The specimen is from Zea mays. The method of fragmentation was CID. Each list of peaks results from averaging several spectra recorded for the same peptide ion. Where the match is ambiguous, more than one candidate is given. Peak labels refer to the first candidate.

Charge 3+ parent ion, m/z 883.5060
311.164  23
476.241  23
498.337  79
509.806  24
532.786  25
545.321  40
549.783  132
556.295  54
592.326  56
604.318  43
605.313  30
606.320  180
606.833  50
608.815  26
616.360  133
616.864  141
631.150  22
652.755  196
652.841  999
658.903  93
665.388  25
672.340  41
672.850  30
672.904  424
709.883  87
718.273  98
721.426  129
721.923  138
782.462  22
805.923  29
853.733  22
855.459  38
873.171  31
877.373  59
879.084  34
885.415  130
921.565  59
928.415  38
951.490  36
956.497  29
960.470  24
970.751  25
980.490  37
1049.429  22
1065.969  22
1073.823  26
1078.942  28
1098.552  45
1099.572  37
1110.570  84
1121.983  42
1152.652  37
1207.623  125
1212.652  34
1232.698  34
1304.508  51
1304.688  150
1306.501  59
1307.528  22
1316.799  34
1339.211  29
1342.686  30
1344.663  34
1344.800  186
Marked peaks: 498.337 -> y4+ | 855.459 -> y9+ | 956.497 -> y10+ | 1110.570 -> y12+ | 1207.623 -> y13+ | 604.318 -> y13++ | 1304.688 -> y14+ | 652.841 -> y14++ | 921.565 -> b8+ | 509.806 -> b9++ | 545.321 -> b10++ | 616.360 -> b12++ | 1344.800 -> b13+ | 672.904 -> b13++ | 721.426 -> b14++ | 1316.799 -> a13+ | 311.164 -> int PAAA | 616.864 -> b12++ M+1 | 721.923 -> b14++ M+1
Peptide matches:
1. PHLPLLHLPAAALPPPGTGAGGDPLLR - 90%
Modified residues: none | Share of listed intensity explained: 57% | Bond coverage: 10 of 26 | Order not shown by the fragments: P1-L8, P16-G17, G19-D23, P24-R27